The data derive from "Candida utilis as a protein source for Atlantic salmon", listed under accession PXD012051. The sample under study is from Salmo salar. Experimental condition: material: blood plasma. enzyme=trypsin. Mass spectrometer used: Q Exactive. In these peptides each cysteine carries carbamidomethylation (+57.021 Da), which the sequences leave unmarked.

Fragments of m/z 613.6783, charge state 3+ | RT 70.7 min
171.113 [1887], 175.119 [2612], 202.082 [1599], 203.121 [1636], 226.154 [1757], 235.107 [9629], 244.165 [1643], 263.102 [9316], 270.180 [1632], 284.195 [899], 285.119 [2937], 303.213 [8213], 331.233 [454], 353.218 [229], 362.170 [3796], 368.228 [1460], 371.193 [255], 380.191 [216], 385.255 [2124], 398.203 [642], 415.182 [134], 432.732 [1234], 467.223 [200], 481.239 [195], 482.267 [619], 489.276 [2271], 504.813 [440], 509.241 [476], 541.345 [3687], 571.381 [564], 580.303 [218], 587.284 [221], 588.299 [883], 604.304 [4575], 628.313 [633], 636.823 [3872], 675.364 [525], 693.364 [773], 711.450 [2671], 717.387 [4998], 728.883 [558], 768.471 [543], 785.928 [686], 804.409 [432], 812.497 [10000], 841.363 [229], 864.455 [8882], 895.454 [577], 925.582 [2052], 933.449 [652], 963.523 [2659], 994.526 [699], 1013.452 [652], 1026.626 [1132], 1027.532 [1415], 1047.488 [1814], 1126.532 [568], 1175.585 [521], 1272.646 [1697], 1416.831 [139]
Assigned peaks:
y3	331.233
y6	675.364
y7	804.409
y8	933.449
y8^2+	467.223
y9	1047.488
y10	1175.585
y10^2+	588.299
y11	1272.646
y11^2+	636.823
y12^2+	693.364
y13^2+	728.883
b2	171.113
b3	270.180
y11-NH3^2+	628.313
Interpretation: GLVLALPKNEEENTALK, strong, 90%
Modifications: none; Elemental formula: C81H139N21O27; Calculated mass: 1838.0149 Da; Bond coverage: 11 of 16; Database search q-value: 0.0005; Protein: Mannose-binding protein C (MBL2, B5XEZ1); Location: 149-165; Protein's organism: Salmo salar; Observed mass: 1838.013 Da; Order not shown by the fragments: G1-L2, E12-T14, A15-K17